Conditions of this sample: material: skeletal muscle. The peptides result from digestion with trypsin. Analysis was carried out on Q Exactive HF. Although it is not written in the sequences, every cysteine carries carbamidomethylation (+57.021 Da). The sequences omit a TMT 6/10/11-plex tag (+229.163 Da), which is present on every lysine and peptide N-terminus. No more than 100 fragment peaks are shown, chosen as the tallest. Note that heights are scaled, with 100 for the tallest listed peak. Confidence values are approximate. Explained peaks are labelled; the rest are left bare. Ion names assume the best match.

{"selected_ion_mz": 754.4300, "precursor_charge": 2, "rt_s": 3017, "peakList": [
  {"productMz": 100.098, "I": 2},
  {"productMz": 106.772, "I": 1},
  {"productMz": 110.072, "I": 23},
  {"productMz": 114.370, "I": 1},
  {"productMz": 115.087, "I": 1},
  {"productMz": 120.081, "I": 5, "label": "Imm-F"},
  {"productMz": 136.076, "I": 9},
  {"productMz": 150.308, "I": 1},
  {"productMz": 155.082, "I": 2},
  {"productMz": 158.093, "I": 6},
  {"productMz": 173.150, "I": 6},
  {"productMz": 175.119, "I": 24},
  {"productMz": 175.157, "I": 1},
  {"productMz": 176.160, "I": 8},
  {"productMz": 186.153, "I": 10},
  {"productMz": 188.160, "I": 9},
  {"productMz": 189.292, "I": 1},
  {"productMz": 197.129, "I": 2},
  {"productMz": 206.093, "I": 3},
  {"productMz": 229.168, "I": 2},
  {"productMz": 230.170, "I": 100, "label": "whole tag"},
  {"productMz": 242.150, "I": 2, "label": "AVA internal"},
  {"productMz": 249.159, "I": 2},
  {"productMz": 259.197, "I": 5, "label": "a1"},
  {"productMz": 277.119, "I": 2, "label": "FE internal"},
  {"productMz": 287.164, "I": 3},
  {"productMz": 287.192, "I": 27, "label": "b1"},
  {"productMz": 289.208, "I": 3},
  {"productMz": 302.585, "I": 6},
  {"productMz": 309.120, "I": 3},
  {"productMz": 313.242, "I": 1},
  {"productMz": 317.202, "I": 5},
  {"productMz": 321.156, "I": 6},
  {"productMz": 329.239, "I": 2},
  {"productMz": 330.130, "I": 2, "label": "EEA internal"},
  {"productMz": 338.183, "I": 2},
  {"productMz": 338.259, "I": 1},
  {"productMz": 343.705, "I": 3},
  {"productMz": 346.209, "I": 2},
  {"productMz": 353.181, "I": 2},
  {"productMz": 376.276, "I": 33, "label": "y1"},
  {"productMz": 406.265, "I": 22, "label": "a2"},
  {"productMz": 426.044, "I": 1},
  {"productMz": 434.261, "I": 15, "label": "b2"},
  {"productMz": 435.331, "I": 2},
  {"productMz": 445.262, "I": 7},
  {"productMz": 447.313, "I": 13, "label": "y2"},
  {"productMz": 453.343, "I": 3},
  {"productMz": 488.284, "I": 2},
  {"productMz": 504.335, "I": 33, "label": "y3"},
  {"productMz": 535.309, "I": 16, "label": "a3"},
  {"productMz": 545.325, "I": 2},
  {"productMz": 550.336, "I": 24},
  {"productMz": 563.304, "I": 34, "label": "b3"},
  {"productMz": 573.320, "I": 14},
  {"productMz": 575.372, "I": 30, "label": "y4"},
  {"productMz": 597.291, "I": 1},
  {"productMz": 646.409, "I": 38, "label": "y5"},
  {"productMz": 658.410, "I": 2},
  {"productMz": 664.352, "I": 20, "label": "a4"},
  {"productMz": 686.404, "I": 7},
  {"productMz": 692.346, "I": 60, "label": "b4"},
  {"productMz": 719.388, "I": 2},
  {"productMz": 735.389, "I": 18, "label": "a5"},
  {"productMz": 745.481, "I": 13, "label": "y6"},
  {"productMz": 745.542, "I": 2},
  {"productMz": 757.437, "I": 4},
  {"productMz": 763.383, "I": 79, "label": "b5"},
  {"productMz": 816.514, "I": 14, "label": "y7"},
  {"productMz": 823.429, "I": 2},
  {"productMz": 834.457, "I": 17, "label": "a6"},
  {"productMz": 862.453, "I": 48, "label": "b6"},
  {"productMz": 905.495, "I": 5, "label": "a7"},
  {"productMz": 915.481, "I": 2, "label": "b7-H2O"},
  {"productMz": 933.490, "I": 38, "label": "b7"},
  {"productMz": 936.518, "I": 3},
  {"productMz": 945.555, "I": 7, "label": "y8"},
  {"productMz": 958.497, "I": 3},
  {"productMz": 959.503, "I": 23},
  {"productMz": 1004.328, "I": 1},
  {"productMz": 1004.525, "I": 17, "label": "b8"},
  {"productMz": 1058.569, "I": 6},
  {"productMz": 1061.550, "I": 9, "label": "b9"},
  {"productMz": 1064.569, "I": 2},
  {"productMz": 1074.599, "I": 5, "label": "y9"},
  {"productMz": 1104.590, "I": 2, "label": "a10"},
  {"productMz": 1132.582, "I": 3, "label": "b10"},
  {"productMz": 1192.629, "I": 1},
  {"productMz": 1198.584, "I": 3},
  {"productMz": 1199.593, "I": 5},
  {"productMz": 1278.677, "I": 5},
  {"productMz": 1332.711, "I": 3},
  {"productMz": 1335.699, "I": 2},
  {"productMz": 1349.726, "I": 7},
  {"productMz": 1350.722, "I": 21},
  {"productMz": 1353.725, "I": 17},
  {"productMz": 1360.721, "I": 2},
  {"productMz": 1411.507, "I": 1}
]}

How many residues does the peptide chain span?
11 amino acid residues.

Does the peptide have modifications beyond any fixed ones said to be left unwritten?
No modification to report.

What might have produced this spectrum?
GFEEAVAAGAK
How sure: high, 99%
Probably co-isolated: SQQLASDVLYR (2+, m/z 754.92): y1 (175.12) | y2 (338.18) | b2 (445.26) | y4 (550.34) | b3 (573.32) | b4 (686.40) | b5 (757.44) | y7 (823.43) | y8 (936.52) | b7 (959.50) | b8 (1058.57) | y9 (1064.57) | y10 (1192.63)